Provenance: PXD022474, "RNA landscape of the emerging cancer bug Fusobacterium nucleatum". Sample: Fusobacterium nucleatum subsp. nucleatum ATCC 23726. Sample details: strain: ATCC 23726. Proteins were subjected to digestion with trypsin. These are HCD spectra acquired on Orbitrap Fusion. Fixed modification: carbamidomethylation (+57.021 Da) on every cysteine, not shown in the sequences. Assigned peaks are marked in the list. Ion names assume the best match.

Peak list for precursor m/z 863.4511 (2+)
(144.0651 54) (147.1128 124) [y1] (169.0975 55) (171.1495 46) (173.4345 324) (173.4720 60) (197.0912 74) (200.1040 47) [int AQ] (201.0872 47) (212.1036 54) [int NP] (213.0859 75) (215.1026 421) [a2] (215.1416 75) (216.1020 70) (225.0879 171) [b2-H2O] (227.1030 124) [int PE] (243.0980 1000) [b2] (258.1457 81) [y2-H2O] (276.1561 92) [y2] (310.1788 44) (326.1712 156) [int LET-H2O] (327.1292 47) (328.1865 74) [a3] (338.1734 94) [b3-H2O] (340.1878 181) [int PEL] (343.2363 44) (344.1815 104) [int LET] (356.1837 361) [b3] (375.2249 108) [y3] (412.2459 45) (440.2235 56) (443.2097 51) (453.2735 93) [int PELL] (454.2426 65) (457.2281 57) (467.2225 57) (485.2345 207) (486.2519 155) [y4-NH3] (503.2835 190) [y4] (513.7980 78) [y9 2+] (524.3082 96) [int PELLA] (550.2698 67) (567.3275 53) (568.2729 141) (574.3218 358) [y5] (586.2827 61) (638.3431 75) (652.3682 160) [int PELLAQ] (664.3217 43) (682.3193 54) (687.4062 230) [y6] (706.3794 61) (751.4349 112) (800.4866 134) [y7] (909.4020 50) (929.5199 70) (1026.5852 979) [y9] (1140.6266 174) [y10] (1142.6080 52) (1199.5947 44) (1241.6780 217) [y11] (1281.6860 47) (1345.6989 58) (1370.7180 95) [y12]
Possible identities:
1) (ac)-AELETNPELLAQVEK, 0.80
Measured neutral mass: 1724.888 Da